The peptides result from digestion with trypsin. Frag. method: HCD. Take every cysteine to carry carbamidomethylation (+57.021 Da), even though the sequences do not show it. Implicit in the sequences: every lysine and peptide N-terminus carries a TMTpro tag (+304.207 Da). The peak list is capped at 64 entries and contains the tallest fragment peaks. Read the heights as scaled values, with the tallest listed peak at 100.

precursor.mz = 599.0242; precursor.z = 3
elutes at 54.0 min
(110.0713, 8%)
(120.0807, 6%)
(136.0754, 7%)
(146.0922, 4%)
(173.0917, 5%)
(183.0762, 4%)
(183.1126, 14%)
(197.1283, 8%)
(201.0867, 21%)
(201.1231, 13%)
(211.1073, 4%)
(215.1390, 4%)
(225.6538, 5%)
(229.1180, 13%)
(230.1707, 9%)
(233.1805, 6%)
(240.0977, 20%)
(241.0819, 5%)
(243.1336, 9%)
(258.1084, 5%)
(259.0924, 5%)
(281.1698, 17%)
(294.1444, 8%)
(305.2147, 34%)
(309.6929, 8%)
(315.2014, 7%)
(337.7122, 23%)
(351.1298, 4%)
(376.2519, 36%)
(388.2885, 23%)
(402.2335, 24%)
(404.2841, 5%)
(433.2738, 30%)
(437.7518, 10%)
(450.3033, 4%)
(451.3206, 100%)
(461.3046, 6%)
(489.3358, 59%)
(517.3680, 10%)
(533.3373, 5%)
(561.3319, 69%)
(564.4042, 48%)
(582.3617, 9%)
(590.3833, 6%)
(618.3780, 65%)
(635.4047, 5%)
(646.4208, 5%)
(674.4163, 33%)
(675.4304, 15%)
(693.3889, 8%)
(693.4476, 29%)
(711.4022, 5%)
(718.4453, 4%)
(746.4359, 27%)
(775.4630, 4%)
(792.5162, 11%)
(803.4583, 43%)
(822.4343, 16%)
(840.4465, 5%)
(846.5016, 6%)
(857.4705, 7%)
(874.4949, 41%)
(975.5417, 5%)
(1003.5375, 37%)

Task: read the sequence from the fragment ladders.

A precursor at m/z 599.0242 with charge 3+ means a neutral mass of 1794.051 Da.

y ions in order from the C-terminus, measured from water plus a proton (19.018):
y1 451.3206: +432.3028 = K(+304.21)
y2 564.4042: +113.0836 = L/I
y3 693.4476: +129.0434 = E
y4 792.5162: +99.0686 = V
What remains between the final y ion and the whole peptide (MH+)? 1002.54 = an open gap

The b series is read from the N-terminus and starts from a proton (1.007):
b1 433.2738: +432.2665 = Q with the terminal +304.21
b2 561.3319: +128.0581 = Q
b3 674.4163: +113.0844 = L/I
b4 803.4583: +129.0420 = E
b5 874.4949: +71.0366 = A
b6 1003.5375: +129.0426 = E

Sequence matched: QQLEAEVELK (theoretical mass 1794.038 Da). These steps cannot tell L from I.

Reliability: fairly confident
Identified fragments: 451.3206 -> y1, 564.4042 -> y2, 693.4476 -> y3, 792.5162 -> y4, 433.2738 -> b1, 561.3319 -> b2, 674.4163 -> b3, 803.4583 -> b4, 874.4949 -> b5, 1003.5375 -> b6, 675.4304 -> y3-18, 857.4705 -> b5-17, 533.3373 -> a2, 646.4208 -> a3, 775.4630 -> a4, 846.5016 -> a5, 975.5417 -> a6, 173.0917 -> int EA-28, 183.0762 -> int EA-18, 201.0867 -> int EA, 201.1231 -> int EV-28, 211.1073 -> int EV-18, 215.1390 -> int LE-28, 229.1180 -> int EV, 243.1336 -> int LE, 305.2147 -> whole tag